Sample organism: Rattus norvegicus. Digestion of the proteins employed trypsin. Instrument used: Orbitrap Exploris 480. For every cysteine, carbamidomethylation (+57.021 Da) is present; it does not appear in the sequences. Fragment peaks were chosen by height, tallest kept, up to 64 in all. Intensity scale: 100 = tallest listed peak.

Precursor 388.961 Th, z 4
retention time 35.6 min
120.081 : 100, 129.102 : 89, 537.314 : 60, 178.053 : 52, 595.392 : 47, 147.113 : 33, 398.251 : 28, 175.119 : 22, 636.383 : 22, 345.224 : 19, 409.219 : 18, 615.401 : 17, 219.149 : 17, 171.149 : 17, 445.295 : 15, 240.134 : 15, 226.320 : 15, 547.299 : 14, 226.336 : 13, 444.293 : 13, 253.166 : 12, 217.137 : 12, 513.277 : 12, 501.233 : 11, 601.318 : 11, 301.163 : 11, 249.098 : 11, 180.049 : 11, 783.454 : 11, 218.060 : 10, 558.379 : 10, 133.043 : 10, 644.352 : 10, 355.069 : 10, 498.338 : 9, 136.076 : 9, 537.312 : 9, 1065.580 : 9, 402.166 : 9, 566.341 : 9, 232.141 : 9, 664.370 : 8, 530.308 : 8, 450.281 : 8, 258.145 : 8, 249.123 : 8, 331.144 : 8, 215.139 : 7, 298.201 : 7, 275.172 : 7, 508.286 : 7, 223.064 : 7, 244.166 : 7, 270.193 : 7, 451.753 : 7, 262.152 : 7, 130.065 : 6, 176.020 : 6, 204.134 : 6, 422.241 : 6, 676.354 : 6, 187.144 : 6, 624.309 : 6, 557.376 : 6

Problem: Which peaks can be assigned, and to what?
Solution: y1 +K 147.113, y3 +FR 450.281, y4 +S 537.314, y5 +V 636.383, y6 +F 783.454, b2 +LR 270.193, b4 +EN 513.277, y1-18 129.102, b2-17 253.166, b5-17 624.309, imm F 120.081

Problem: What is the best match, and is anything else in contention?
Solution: LRENQEFVSFRK, confident
Further peaks fit a co-eluting peptide: CGLVIGR/2 at m/z 387.72, with y1 175.119, b2 218.060, y2 232.141, b3 331.144, y3 345.224, y4 444.293, y5 557.376